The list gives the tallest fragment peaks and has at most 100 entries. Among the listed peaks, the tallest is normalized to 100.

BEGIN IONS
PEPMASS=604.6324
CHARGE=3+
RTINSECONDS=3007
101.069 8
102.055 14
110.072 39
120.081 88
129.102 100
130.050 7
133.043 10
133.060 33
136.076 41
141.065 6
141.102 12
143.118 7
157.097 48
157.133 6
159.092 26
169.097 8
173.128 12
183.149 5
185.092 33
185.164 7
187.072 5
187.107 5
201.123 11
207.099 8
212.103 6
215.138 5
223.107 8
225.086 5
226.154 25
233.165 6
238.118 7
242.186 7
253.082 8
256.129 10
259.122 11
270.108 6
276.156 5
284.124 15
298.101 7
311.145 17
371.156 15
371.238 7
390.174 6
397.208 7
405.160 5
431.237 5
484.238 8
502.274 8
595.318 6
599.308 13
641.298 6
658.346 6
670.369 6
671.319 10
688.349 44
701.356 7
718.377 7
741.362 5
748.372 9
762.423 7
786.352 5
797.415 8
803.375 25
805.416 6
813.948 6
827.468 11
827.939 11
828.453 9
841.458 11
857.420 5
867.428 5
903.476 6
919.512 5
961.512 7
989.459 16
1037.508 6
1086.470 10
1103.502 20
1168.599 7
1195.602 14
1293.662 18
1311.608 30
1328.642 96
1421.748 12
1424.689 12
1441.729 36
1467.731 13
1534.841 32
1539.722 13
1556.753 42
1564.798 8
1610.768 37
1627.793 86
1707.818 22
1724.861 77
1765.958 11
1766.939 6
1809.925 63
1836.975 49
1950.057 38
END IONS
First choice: SPADLPKNWDWRNVN, probability 0.99
Mods: none | Formula: C81H118N24O24 | Share of listed intensity explained: 48% | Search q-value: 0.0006 | Species: Mus musculus | Precursor neutral mass: 1810.875 Da
Matched peaks:
ion	m/z
y1	133.060
int(PA-CO)	141.102
a2	157.097
immonium W	159.092
int(PA)	169.097
b2	185.092
int(AD)	187.072
int(PK)	226.154
b3-H2O	238.118
b3	256.129
int(PAD)	284.124
b4	371.156
int(PADL)	397.208
b5	484.238
y4	502.274
int(PKNWD)	641.298
y5-NH3	671.319
y5	688.349
y6-NH3	786.352
y6	803.375
b8-H2O	805.416
y7	989.459
y8-NH3	1086.470
y8	1103.502
y10-NH3	1311.608
y10	1328.642
y11-NH3	1424.689
y11	1441.729
y12-NH3	1539.722
y12	1556.753
y13-NH3	1610.768
y13	1627.793
y14-NH3	1707.818
y14	1724.861

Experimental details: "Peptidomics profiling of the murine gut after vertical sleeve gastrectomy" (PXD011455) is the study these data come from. Derived from Mus musculus. Conditions of this sample: extract: 80% acetonitrile supernatant, HLB solid phase extraction, reduced and alkylated peptides. Enzyme: none (no digestion step). The peptides were measured on Q Exactive.